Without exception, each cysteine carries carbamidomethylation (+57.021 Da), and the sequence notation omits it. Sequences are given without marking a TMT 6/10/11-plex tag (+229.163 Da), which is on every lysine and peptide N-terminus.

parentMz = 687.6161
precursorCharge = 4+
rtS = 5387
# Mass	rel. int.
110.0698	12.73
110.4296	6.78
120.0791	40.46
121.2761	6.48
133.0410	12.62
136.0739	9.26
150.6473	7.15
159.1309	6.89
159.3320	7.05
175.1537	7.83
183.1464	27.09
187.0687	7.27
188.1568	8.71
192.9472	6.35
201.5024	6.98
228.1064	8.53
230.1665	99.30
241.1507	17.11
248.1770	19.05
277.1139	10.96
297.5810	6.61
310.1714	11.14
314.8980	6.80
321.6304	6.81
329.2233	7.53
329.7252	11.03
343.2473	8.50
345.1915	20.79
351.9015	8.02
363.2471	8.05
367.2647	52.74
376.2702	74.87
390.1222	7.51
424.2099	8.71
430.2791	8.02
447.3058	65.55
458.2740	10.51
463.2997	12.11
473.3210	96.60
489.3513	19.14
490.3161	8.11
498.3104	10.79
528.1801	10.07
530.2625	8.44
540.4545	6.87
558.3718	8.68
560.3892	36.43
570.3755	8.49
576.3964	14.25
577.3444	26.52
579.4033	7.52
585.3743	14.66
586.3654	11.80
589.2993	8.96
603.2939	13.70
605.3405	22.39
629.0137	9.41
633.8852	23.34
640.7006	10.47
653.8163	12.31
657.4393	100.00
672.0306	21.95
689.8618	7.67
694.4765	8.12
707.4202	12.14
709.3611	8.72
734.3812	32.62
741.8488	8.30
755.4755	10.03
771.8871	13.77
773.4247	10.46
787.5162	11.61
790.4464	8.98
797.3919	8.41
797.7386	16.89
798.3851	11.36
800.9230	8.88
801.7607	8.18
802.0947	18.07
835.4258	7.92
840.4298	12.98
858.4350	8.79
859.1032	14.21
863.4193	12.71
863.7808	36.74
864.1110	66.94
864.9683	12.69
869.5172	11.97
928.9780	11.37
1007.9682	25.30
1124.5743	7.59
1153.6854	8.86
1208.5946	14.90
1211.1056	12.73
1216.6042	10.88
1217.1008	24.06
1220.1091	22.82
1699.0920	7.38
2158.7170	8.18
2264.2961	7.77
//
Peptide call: DLFEERGEEFLSAFDKK, 99%
Mods: only the fixed ones
Formula: C117[13C]12H198N25[15N]3O37
Theoretical neutral mass: 2746.4786 Da
Precursor mass error: -15.8 ppm
Matched intensity: 34%
Bonds covered: 13 of 16
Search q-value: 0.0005
Protein: Proline-rich coiled-coil 2B (Prrc2b, F8WHT3)
Location: 812-828
Taxon: Mus musculus
Residues whose order the peaks leave open: G7-E8, S12-A13, F14-D15
Ion assignments: 376.2702 (y1), 367.2647 (y2^2), 498.3104 (y4^2), 1153.6854 (y6), 577.3444 (y6^2), 633.8852 (y7^2), 707.4202 (y8^2), 864.9683 (y11^2), 629.0137 (y12^3), 672.0306 (y13^3), 801.7607 (y16^3), 345.1915 (b1), 458.2740 (b2), 605.3405 (b3), 734.3812 (b4), 863.4193 (b5), 603.2939 (b8^2), 1007.9682 (b15^2), 530.2625 (b7-NH3^2), 430.2791 (a2), 835.4258 (a5), 120.0791 (imm F), 230.1665 (intact tag), 802.0947 (y16^3 isotope)

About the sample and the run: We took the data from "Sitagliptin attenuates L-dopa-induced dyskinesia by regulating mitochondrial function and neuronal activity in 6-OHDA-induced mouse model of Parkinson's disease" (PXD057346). In terms of species, the sample is from Mus musculus. Recorded for this sample: run type: fraction series; material: striatum; mixed conditions: vehicle + L-dopa and sitagliptin + L-dopa; fraction: fraction 01. The digesting enzyme was trypsin. The peptide ions were fragmented by HCD; the mass spectrometer was Orbitrap Exploris 240.